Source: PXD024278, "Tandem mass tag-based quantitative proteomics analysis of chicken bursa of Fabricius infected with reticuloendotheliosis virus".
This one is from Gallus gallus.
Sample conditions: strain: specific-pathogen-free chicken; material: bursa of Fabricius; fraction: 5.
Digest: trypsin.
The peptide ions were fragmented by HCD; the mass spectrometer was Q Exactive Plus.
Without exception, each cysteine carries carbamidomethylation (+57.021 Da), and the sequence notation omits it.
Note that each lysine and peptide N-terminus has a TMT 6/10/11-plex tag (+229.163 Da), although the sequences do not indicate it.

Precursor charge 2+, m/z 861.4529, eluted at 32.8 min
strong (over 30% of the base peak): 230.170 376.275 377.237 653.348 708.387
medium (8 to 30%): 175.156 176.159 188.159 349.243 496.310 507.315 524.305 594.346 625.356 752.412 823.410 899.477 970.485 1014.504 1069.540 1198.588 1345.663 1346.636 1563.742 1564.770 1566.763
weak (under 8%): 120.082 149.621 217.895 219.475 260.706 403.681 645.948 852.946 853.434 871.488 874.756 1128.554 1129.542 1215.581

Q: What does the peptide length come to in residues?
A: Residue count: 10.

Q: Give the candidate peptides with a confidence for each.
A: FFEVFDNSMK
Posterior probability: 0.99

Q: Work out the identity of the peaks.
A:
| m/z | ion |
|---|---|
| 120.08 | immonium F |
| 230.17 | tag ion |
| 349.24 | a1 |
| 376.28 | y1 |
| 377.24 | b1 |
| 496.31 | a2 |
| 507.32 | y2 |
| 524.31 | b2 |
| 594.35 | y3 |
| 625.36 | a3 |
| 653.35 | b3 |
| 708.39 | y4 |
| 752.41 | b4 |
| 823.41 | y5 |
| 852.95 | p-NH3^2+ |
| 871.49 | a5 |
| 899.48 | b5 |
| 970.49 | y6 |
| 1014.50 | b6 |
| 1069.54 | y7 |
| 1128.55 | b7 |
| 1198.59 | y8 |
| 1215.58 | b8 |
| 1345.66 | y9 |
| 1346.64 | b9 |

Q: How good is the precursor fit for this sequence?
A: Calculated m/z 861.4523 implies an error of +0.7 ppm.

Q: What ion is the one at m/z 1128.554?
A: m/z 1128.554 = b7; the first 7 residues (FFEVFDN), charge 1+.

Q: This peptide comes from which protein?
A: Transformation/transcription domain associated protein (TRRAP, A0A8V0ZNI1), residues 2429 to 2438.